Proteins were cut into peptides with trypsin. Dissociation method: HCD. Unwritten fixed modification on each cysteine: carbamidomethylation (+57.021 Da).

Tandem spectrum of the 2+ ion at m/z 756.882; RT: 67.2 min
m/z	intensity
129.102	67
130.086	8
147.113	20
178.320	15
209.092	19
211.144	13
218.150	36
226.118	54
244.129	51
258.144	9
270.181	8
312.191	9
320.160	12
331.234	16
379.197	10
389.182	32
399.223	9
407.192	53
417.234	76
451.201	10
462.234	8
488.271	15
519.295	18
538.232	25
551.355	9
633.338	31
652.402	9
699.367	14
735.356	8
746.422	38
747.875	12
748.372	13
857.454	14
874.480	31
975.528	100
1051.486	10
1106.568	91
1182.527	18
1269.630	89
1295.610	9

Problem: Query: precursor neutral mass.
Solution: It is 1511.749 Da, since (m/z − 1.00728) × 2 gives that value.

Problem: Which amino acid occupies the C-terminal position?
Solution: It is lysine (K).

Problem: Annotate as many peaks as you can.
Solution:
147.113,y1 +K
218.150,y2 +A
331.234,y3 +I
519.295,y5 +GM
633.338,y6 +N
746.422,y7 +L
874.480,y8 +Q
975.528,y9 +T
488.271,y9^2
1106.568,y10 +M
1269.630,y11 +Y
699.367,y12^2 +K
244.129,b2 +DK
407.192,b3 +Y
538.232,b4 +M
1051.486,b9
1182.527,b10 +M
1295.610,b11 +I
129.102,y1-H2O
130.086,y1-NH3
857.454,y8-NH3
226.118,b2-H2O
389.182,b3-H2O
379.197,a3
747.875,precursor-H2O^2
748.372,precursor-NH3^2

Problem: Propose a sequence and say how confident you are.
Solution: DKYMTQLNGMIAK (near certain, 99%)

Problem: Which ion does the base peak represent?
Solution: That peak, m/z 975.528, is y9: the last 9 residues (TQLNGMIAK), charge 1+.

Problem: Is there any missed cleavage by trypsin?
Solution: 1, after K2.